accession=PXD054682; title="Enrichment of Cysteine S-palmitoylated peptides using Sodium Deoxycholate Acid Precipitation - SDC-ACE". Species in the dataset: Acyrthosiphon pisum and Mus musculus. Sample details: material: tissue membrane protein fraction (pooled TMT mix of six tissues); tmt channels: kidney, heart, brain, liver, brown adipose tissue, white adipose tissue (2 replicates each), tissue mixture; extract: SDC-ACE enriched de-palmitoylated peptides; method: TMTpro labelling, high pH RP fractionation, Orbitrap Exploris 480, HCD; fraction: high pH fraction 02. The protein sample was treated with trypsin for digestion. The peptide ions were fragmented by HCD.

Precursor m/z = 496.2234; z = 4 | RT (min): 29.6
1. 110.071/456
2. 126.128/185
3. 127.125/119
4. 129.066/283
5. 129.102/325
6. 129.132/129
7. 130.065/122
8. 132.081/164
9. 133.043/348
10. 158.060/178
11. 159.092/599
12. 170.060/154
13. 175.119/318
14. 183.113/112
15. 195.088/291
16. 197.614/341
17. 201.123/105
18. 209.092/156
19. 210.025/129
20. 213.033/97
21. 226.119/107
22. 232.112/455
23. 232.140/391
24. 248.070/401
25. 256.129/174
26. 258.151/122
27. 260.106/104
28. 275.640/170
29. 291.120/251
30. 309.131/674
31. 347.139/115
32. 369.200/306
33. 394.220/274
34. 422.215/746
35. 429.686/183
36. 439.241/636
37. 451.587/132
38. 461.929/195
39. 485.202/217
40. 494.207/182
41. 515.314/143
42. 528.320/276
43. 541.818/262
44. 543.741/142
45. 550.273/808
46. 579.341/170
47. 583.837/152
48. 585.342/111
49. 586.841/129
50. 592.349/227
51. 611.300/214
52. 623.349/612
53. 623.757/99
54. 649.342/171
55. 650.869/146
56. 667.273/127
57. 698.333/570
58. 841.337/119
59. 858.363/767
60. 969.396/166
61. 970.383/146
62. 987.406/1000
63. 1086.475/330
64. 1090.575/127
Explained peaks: 175.119 = y(1) +R; 232.140 = y(2) +G; 369.200 = y(3) +H; 611.300 = y(5) +NQ; 698.333 = y(6) +S; 858.363 = y(7) +C(cam); 429.686 = y(7)(2+); 987.406 = y(8) +E; 494.207 = y(8)(2+); 1086.475 = y(9) +V; 543.741 = y(9)(2+); 623.757 = y(10)(2+) +C(cam); 667.273 = y(11)(2+) +S; 195.088 = b(2) +HG; 309.131 = b(3) +N; 422.215 = b(4) +I; 550.273 = b(5) +Q; 275.640 = b(5)(2+); 649.342 = b(6) +V; 841.337 = y(7)-NH3; 969.396 = y(8)-H2O; 970.383 = y(8)-NH3; 485.202 = y(8)-H2O(2+); 291.120 = b(3)-H2O; 394.220 = a(4); 232.112 = internal-C(cam)V-CO; 248.070 = internal-SC(cam); 260.106 = internal-C(cam)V; 347.139 = internal-VSC(cam); 110.071 = H immonium; 133.043 = C(cam) immonium
Best candidate: HGNIQVSC(cam)VEC(cam)SNQHGR, 99%
PTMs: carbamidomethylation on C8 and carbamidomethylation on C11
Intensity explained: 60%
Backbone bonds with an ion: 14 of 16
Source protein: DmX-like protein 2 (Dmxl2, Q8BPN8)
Residues: 55-71
Protein's organism: Mus musculus
Precursor neutral mass: 1980.864 Da